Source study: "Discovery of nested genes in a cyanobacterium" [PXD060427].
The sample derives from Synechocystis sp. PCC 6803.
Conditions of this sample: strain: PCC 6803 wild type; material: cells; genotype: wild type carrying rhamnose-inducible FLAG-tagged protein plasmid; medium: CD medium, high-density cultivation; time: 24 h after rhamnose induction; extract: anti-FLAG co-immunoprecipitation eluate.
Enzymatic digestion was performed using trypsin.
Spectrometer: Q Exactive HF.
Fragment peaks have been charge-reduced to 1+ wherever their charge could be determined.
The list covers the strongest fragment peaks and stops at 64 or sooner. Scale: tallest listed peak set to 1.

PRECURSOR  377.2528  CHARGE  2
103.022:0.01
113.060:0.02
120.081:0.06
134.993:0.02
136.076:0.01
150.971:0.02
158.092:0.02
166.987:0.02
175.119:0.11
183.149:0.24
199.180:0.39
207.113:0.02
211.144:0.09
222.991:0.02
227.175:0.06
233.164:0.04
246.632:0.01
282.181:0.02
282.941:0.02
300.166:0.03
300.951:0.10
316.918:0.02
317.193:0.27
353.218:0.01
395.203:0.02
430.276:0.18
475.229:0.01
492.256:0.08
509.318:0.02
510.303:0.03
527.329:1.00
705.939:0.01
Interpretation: IIPIAAR
Chance of being right: 95%
Lower-ranked matches: n/a
Mods: none
Molecular formula: C35H64N10O8
Calculated mass: 752.4909 Da
Precursor error: +0.2 ppm
Bonds covered: 4 of 6
Protein match: Slr1102 protein (slr1102, P72746)
Species: Synechocystis sp.
Neutral mass: 752.491 Da
Order not fixed by the main ion series: none
Fragment assignments:
- 158.092: y1-17
- 175.119: y1
- 183.149: internal IP-28
- 199.180: a2
- 211.144: internal IP
- 227.175: b2
- 282.181: internal PIA
- 300.166: y3-17
- 317.193: y3
- 353.218: internal PIAA
- 430.276: y4
- 510.303: y5-17
- 527.329: y5